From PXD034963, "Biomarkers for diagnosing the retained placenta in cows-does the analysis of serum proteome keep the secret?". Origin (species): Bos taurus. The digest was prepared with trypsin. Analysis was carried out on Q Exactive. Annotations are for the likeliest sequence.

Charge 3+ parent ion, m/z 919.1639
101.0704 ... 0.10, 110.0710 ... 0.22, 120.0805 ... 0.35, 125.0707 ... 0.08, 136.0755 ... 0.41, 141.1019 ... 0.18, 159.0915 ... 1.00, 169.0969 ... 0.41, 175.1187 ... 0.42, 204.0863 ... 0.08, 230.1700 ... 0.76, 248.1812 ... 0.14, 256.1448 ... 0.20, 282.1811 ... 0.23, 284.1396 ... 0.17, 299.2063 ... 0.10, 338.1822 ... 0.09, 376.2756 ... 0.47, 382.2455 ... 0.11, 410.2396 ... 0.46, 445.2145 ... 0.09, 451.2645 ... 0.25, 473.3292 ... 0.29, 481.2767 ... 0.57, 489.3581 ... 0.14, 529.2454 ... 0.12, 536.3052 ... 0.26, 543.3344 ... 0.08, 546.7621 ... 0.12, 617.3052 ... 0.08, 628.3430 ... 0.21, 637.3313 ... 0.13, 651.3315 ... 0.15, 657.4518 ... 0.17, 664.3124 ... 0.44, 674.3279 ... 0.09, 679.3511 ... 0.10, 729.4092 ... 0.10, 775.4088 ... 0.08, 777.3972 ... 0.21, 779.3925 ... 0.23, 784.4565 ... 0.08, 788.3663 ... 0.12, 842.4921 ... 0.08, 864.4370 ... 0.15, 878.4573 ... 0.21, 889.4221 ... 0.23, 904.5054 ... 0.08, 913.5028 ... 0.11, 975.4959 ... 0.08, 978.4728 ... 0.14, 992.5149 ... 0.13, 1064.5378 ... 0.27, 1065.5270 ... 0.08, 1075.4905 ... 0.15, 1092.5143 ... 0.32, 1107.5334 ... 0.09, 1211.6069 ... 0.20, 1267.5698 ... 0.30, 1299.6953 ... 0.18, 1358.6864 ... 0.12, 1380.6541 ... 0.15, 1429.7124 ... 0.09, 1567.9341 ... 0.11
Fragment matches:
101.07: imm. Q
120.08: imm. F
159.09: imm. W
175.12: y1
230.17: cleaved tag
617.31: b4
657.45: internal VLK(tmt)S
674.33: b5
679.35: y6
784.46: y12++
788.37: b6
889.42: b7
913.50: p-NH3+++
1075.49: b8
1567.93: y12
Best match: (tmt)-GNSEGNTWLTAFVLK(tmt)SFAQAR (90%)
Mods: a TMT 6/10/11-plex tag on the N-terminus and a TMT 6/10/11-plex tag on K15 | Share of listed intensity explained: 29% | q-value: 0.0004 | Protein match: Alpha-2-macroglobulin (A2M, Q7SIH1) | Order not shown by the fragments: G1-E4, T10-K15, S16-A20
Another precursor seems to contribute: (tmt)-DGFDISNNPWIC(cam)DQNLADLYR (3+), giving y2 338.18, y3 451.26, y5 637.33, b4 664.31, b5 777.40, b7 978.47, y8 992.51, b8 1092.51, y9 1107.53, y10 1267.57, y11 1380.65